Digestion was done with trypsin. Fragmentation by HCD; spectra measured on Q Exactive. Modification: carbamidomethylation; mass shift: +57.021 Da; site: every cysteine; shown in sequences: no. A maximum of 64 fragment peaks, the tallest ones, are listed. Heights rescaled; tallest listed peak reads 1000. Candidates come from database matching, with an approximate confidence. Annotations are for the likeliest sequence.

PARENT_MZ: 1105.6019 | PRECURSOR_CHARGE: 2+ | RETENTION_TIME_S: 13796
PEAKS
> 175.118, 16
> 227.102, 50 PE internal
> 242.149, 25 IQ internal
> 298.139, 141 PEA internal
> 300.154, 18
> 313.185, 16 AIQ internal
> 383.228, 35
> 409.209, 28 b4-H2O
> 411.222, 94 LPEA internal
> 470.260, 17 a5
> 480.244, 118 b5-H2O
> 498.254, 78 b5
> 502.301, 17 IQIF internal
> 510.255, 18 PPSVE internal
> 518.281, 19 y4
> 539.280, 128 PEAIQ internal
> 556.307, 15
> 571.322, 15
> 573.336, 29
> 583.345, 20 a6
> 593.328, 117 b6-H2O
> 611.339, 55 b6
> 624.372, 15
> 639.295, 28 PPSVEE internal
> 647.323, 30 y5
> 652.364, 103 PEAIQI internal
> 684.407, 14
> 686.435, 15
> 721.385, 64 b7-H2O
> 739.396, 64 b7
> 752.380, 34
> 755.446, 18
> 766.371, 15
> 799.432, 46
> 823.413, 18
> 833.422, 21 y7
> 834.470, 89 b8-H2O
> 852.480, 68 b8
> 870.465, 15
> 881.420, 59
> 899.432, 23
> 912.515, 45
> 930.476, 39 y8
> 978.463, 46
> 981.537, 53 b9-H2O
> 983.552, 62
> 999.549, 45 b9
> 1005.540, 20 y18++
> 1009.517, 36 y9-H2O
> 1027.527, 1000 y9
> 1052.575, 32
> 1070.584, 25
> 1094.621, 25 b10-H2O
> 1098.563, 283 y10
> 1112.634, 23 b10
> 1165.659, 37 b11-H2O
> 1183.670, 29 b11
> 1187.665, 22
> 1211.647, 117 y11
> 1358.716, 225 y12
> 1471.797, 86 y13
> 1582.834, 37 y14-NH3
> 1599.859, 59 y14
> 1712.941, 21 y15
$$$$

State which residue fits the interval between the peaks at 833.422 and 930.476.
With a residue mass of 97.053, proline (P) matches the gap of 97.054.

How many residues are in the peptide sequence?
Length: 20 residues.

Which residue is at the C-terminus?
Lysine, K.

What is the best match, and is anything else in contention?
SLPEAIQIFLAPPSVEELEK (99%)

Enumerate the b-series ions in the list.
b5, b6, b7, b8, b9, b10 and b11.